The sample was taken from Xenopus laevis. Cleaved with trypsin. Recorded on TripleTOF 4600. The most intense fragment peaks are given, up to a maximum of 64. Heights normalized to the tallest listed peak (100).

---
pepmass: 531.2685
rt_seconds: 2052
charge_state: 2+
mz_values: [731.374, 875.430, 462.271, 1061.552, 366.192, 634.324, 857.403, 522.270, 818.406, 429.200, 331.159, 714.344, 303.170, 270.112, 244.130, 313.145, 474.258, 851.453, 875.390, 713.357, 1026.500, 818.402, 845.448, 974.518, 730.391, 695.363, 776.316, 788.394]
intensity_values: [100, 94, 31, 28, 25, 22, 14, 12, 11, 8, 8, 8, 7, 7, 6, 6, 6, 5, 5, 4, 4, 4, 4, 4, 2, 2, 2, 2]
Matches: {"SVGSPGDISSR": "high"}
Theoretical neutral mass: 1060.5149 Da
Share of listed intensity explained: 79%
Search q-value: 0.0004
Observed mass: 1060.522 Da
Peak labels: y7 731.37; y9 875.43; y4 462.27; y7^2+ 366.19; y6 634.32; y9-H2O 857.40; prec-H2O^2+ 522.27; b4 331.16; y7-NH3 714.34; a4 303.17; int. PGD 270.11; b3 244.13; b8 713.36; y8 818.40